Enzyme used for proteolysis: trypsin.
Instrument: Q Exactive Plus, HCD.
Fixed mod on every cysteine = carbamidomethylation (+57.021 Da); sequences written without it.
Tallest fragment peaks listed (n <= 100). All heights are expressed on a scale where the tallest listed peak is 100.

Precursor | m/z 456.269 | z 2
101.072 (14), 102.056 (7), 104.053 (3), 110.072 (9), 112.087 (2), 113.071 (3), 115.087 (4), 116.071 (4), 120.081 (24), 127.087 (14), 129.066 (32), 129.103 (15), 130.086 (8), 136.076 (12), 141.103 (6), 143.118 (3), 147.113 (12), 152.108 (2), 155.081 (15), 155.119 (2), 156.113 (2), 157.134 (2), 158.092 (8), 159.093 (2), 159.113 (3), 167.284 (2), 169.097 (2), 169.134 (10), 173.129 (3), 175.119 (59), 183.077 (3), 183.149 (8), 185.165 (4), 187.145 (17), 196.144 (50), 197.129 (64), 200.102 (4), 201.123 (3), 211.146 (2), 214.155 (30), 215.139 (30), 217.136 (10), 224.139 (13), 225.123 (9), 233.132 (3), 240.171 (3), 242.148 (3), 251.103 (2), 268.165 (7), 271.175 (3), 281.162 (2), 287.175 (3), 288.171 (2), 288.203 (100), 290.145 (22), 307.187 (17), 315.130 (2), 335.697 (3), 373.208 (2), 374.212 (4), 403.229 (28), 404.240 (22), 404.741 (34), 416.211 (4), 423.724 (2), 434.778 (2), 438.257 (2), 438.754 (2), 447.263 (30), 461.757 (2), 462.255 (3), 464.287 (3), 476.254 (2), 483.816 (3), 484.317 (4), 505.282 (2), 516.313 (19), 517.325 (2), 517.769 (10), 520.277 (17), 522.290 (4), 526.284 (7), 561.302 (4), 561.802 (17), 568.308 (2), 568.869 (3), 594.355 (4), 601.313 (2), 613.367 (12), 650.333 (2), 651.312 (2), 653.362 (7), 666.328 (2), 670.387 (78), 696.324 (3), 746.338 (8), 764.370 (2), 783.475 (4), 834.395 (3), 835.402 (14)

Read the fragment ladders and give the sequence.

A precursor at m/z 456.269 with charge 2+ means a neutral mass of 910.523 Da.

Take water plus a proton (19.018) as the start and read the y series from the C-terminus:
y1 175.119: +156.101 = R
y2 290.145: +115.026 = D
y3 403.229: +113.084 = L/I
y4 516.313: +113.084 = L/I
y5 613.367: +97.054 = P
y6 670.387: +57.020 = G
y7 783.475: +113.088 = L/I
Step from the final y ion to the whole peptide (MH+): 128.06 = Q

Match: QIGPLIDR, calculated mass 910.524 Da. The masses do not tell L from I, so that choice is not read from the ladders.

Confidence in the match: confident
Marked peaks:
- 175.119: y1
- 290.145: y2
- 403.229: y3
- 516.313: y4
- 613.367: y5
- 307.187: y5++
- 670.387: y6
- 335.697: y6++
- 783.475: y7
- 242.148: b2
- 158.092: y1-NH3
- 653.362: y6-NH3
- 224.139: b2-H2O
- 225.123: b2-NH3
- 281.162: b3-H2O
- 101.072: a1
- 214.155: a2
- 271.175: a3
- 447.263: prec-H2O++
- 268.165: int IGP
- 112.087: Imm-R-NH3